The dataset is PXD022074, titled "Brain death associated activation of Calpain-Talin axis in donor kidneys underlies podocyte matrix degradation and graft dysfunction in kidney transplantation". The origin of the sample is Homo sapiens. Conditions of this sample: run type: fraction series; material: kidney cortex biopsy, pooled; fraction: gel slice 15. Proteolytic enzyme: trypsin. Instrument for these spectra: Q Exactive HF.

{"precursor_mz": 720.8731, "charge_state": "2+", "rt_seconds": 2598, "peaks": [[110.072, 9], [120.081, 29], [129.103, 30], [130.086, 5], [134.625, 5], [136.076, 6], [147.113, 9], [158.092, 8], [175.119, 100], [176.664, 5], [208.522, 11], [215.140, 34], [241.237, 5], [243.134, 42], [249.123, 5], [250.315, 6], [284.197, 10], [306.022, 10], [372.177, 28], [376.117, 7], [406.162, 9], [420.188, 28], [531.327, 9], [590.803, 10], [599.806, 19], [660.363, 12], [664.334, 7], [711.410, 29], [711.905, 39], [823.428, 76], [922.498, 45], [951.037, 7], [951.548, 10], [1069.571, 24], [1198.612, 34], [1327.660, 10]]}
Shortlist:
1. IEEFVYEKLDR	99%
Modifications: none
Elemental formula: C66H101N15O21
Theoretical neutral mass: 1439.7296 Da
Error: +1.4 ppm
Intensity explained: 68%
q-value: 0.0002
Protein match: Endophilin-B1 (SH3GLB1, Q9Y371)
Organism: Homo sapiens
Measured neutral mass: 1439.732 Da
Order not shown by the fragments: K8-D10
Marked peaks:
* 120.081 = imm(F)
* 136.076 = imm(Y)
* 158.092 = y1-NH3
* 175.119 = y1
* 215.140 = a2
* 243.134 = b2
* 372.177 = b3
* 406.162 = EEF internal
* 531.327 = y4
* 590.803 = y9-H2O++
* 599.806 = y9++
* 660.363 = y5
* 664.334 = y10++
* 823.428 = y6
* 922.498 = y7
* 1069.571 = y8
* 1198.612 = y9
* 1327.660 = y10